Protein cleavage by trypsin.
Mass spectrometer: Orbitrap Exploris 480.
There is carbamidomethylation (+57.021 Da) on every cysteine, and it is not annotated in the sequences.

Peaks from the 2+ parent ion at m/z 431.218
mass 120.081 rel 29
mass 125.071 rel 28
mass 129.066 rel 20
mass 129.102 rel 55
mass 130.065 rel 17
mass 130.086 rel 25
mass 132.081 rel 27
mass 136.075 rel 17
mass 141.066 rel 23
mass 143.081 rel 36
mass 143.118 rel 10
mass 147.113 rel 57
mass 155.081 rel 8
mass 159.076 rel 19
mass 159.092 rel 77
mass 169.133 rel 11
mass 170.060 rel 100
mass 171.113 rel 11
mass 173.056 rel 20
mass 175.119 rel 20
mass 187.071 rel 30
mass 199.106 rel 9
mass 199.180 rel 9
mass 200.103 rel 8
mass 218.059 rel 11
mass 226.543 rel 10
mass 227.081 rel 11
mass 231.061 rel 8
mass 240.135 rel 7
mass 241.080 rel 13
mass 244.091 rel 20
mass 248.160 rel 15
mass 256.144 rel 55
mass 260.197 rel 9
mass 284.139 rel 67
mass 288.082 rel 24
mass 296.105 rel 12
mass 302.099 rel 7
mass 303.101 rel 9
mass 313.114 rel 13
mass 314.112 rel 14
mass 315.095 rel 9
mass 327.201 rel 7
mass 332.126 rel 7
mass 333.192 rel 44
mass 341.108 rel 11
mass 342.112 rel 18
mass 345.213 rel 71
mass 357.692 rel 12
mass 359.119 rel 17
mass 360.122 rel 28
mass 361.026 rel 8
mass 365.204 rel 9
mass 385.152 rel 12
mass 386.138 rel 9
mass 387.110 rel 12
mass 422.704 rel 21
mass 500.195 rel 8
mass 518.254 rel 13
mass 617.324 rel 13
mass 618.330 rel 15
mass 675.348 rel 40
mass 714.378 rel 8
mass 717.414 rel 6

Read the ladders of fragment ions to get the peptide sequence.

The neutral mass calculated from the precursor m/z 431.218 and charge 2+ is 860.421 Da.

y series, reading in from the C-terminus, initial value water plus a proton (19.018):
y1 147.113: +128.095 = K
y2 248.160: +101.047 = T
y3 345.213: +97.053 = P
y5 618.330: +273.117 = tentatively C(+57.02) + L/I, or S + W, order unknown
y6 675.348: +57.018 = G
Whole peptide (MH+) minus the last y ion: 186.08 = W

Result: WG<273.117>PTK, incomplete where a mass is shown.

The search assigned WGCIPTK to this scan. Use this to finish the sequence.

Gap 273.117 -> C[Carbamidomethyl]I (273.115)
The whole peptide comes to 860.421 Da, against 860.421 measured.

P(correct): 0.99
Labelled peaks: 129.10 y1-H2O, 130.09 y1-NH3, 147.11 y1, 159.09 imm W, 248.16 y2, 327.20 y3-H2O, 345.21 y3, 422.70 prec-NH3++, 618.33 y5, 675.35 y6